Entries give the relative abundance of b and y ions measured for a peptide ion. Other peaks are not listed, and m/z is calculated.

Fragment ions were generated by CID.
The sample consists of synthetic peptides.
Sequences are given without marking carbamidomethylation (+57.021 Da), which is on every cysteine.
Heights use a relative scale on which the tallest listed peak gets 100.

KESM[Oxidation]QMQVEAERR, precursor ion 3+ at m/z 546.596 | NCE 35
166.114:12 y2^2+
173.092:1 b3^2+
175.119:6 y1
258.145:2 b2
266.154:5 y4^2+
310.639:1 b5^2+
330.675:2 y5^2+
331.220:4 y2
345.177:1 b3
376.159:1 b6^2+
380.209:2 y6^2+
440.189:1 b7^2+
444.238:4 y7^2+
460.263:2 y3
489.723:4 b8^2+
492.212:4 b4
509.759:6 y8^2+
531.300:8 y4
573.788:6 y9^2+
620.271:2 b5
647.306:6 y10^2+
654.284:5 b11^2+
660.342:10 y5
690.822:91 y11^2+
732.334:7 b12^2+
751.311:3 b6
755.343:100 y12^2+
759.411:2 y6
879.370:1 b7
887.469:1 y7
978.438:1 b8
1018.510:1 y8
1107.481:1 b9
1178.518:1 b10
1293.604:1 y10
1307.561:5 b11

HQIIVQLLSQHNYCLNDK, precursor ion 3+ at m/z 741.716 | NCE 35
245.137:1 y4^2+
262.140:2 y2
266.125:8 b2
296.184:1 b5^2+
325.152:1 y5^2+
360.214:1 b6^2+
376.183:2 y3
379.209:4 b3
416.756:3 b7^2+
463.705:1 y7^2+
473.298:1 b8^2+
489.267:3 y4
492.293:4 b4
516.814:1 b9^2+
532.235:9 y8^2+
580.843:1 b10^2+
591.361:4 b5
596.264:1 y9^2+
639.780:9 y10^2+
649.297:12 y5
649.372:12 b11^2+
696.322:6 y11^2+
706.394:5 b12^2+
719.420:9 b6
752.864:2 y12^2+
787.926:3 b13^2+
812.361:6 y6
816.894:2 y13^2+
832.504:8 b7
866.428:15 y14^2+
867.941:5 b14^2+
922.970:28 y15^2+
924.483:6 b15^2+
926.404:13 y7
945.588:5 b8
979.512:100 y16^2+
981.504:8 b16^2+
1032.620:2 b9
1039.018:14 b17^2+
1043.541:47 y17^2+
1063.463:12 y8
1160.679:2 b10
1191.521:2 y9
1278.553:7 y10
1297.738:1 b11
1391.637:2 y11
1411.781:1 b12
1504.721:1 y12
1632.780:1 y13
1731.848:1 y14

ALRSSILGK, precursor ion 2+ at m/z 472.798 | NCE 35
147.113:7 y1
185.128:1 b2
204.134:37 y2
214.634:1 b4^2+
258.150:1 b5^2+
259.171:1 y5^2+
314.692:1 b6^2+
317.218:23 y3
341.230:4 b3
371.235:1 b7^2+
380.737:2 y7^2+
428.262:2 b4
430.302:2 y4
437.279:2 y8^2+
515.294:5 b5
517.334:1 y5
604.366:8 y6
628.378:46 b6
741.462:100 b7
760.468:3 y7
798.483:52 b8
873.552:1 y8